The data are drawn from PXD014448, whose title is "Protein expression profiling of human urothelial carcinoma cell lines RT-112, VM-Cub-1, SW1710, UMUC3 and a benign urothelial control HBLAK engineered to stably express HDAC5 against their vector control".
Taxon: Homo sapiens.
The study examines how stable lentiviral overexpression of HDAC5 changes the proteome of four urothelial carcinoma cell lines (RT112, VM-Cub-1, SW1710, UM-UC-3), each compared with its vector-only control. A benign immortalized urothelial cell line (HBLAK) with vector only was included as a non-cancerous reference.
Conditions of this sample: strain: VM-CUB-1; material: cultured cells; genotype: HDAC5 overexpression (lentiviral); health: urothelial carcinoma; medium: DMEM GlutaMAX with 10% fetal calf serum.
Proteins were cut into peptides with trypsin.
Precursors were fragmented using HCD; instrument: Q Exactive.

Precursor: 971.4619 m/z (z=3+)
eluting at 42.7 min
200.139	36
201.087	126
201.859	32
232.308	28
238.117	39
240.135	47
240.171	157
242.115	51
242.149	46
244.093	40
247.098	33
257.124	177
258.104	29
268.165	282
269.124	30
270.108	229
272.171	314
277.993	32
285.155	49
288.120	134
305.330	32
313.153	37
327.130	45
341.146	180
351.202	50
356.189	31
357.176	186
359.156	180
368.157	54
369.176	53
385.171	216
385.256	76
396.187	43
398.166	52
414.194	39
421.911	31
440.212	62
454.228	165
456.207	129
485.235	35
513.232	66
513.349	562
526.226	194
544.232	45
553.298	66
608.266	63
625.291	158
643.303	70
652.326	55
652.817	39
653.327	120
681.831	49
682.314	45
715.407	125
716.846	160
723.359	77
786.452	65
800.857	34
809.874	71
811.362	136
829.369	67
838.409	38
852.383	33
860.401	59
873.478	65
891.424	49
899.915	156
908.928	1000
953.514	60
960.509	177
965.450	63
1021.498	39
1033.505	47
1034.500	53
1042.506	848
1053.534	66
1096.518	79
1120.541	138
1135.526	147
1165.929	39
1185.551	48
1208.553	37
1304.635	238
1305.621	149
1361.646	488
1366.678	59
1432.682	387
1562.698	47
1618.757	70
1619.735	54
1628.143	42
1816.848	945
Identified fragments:
  272.171 y(2)
  385.256 y(3)
  513.349 y(4)
  715.407 y(6)
  786.452 y(7)
  873.478 y(8)
  960.509 y(9)
  1120.541 y(10)
  1304.635 y(12)
  652.817 y(12)++
  1361.646 y(13)
  1432.682 y(14)
  716.846 y(14)++
  1618.757 y(16)
  809.874 y(16)++
  860.401 y(17)++
  1816.848 y(18)
  908.928 y(18)++
  1042.506 y(21)++
  1135.526 y(23)++
  288.120 b(3)
  359.156 b(4)
  544.232 b(6)
  643.303 b(7)
  829.369 b(9)
  1096.518 b(12)
  899.915 y(18)-H2O++
  1033.505 y(21)-H2O++
  270.108 b(3)-H2O
  341.146 b(4)-H2O
  398.166 b(5)-H2O
  526.226 b(6)-H2O
  625.291 b(7)-H2O
  682.314 b(8)-H2O
  811.362 b(9)-H2O
  965.450 precursor-H2O+++
  201.087 int(EA)
  242.115 int(GPS)
  257.124 int(AGQ)
  268.165 int(PGI)
  285.155 int(GQV)
  313.153 int(AGPS)
  385.171 int(PTGE)
  456.207 int(PTGEA)
  513.232 int(PTGEAG)
Top hit: GTEAGQVGEPGIPTGEAGPSC(cam)SSASDKLPR 0.99
Chemical formula: C119H194N36O47S | Calculated monoisotopic mass: 2911.3618 Da | Error: +0.7 ppm | Share of listed intensity explained: 77% | Bond coverage: 19 of 29 | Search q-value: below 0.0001 | Protein: Protein phosphatase 1G (PPM1G, O15355) | Residues: 221-250 | Observed mass: 2911.364 Da